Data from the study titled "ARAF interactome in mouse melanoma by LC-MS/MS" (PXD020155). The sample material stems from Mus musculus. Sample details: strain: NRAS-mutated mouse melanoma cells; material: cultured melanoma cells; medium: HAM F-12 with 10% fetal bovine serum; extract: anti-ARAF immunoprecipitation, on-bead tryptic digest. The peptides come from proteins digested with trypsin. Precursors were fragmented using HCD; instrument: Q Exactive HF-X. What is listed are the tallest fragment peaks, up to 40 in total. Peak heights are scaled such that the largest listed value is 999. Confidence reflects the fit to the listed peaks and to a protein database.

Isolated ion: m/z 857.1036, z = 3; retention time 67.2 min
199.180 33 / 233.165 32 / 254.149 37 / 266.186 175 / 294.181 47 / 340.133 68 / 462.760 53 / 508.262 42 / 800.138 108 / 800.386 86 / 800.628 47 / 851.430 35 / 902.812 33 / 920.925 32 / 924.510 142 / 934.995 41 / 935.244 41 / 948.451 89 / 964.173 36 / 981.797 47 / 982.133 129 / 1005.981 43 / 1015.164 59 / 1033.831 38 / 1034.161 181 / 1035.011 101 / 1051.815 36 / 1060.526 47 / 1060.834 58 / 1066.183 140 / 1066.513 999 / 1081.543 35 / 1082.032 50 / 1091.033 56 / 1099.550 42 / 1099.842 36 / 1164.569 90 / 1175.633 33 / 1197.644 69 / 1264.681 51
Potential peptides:
1. KLFIGGLSFETTDDSLREHFEK | 0.60
2. other | 0.40
Measured neutral mass: 2568.289 Da
Assigned peaks: 851.430 [precursor-17(3+)]; 920.925 [y15(2+)]; 1005.981 [y17(2+)]; 1082.032 [y19-18(2+)]; 1091.033 [y19(2+)]; 1164.569 [y20(2+)]; 1175.633 [b11-18]